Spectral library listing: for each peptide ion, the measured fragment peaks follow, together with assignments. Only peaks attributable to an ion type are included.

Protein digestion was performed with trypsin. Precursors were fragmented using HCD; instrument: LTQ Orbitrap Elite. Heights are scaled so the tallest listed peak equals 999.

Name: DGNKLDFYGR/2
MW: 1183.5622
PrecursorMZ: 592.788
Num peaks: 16
136.076 62 immonium Y
173.056 90 b2
175.119 140 y1
232.140 116 y2
243.147 78 int NK
395.205 98 y3
398.170 141 b4-NH3
449.743 124 y7^2+
511.258 118 b5-NH3
528.274 127 b5
535.276 255 y9^2+
542.274 417 y4
584.275 322 precursor-NH3^2+
657.301 894 y5
770.386 999 y6
898.487 124 y7
Confidence: 99%

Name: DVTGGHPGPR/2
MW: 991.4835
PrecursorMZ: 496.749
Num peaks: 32
159.077 14 int TG
167.093 13 int GH-CO
175.119 28 y1
187.108 980 a2
195.089 18 int GH
215.103 320 b2
252.109 19 int GGH
272.173 32 y2
282.157 72 y5^2+
298.140 17 b3-H2O
310.667 44 y6^2+
316.151 50 b3
329.195 58 y3
339.178 118 y7^2+
353.157 102 int TGGH
355.161 20 b4-H2O
380.697 48 y8-H2O^2+
389.702 705 y8^2+
409.218 54 y4-NH3
426.247 769 y4
430.193 12 b5
439.239 73 y9^2+
487.744 67 precursor-H2O^2+
539.257 146 a6
549.244 17 b6-H2O
563.305 86 y5
567.253 135 b6
620.328 126 y6
660.317 21 y7-NH3
677.349 511 y7
760.385 32 y8-H2O
778.396 999 y8
Confidence: 99%

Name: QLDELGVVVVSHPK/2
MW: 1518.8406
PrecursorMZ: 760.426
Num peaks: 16
129.102 316 y1-H2O
147.114 211 y1
214.155 342 a2
242.150 204 b2
244.166 279 y2
340.151 169 b3-NH3
468.261 159 y4
469.195 229 b4-NH3
567.326 231 y5
639.303 272 b6-NH3
666.395 347 y6
751.916 629 precursor-NH3^2+
765.466 508 y7
921.553 999 y9
1034.635 341 y10
1278.707 404 y12
Confidence: 99%